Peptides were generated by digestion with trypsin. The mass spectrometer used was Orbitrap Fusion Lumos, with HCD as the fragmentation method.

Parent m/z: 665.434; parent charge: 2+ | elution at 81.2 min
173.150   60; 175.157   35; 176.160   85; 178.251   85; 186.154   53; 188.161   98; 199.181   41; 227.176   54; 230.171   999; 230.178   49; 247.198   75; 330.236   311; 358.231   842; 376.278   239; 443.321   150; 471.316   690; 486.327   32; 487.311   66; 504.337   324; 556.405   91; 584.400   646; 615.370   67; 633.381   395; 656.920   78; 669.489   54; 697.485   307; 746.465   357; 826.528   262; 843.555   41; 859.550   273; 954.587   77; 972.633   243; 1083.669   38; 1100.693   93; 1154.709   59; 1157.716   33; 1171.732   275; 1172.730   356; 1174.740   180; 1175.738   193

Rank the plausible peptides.
(tmt)-QLLIEQK(tmt) (very strong)

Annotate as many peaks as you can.
376.278 (y1), 504.337 (y2), 633.381 (y3), 746.465 (y4), 859.550 (y5), 972.633 (y6), 358.231 (b1), 471.316 (b2), 584.400 (b3), 697.485 (b4), 826.528 (b5), 954.587 (b6), 486.327 (y2-H2O), 487.311 (y2-NH3), 615.370 (y3-H2O), 330.236 (a1), 443.321 (a2), 556.405 (a3), 669.489 (a4), 656.920 (prec-NH3^2+), 199.181 (internal LL-CO), 227.176 (internal LL), 230.171 (intact tag)

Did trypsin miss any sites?
The peptide contains none.

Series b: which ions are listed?
b1, b2, b3, b4, b5 and b6.

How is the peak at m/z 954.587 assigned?
The ion b6 accounts for m/z 954.587: the first 6 residues (QLLIEQ), charge 1+.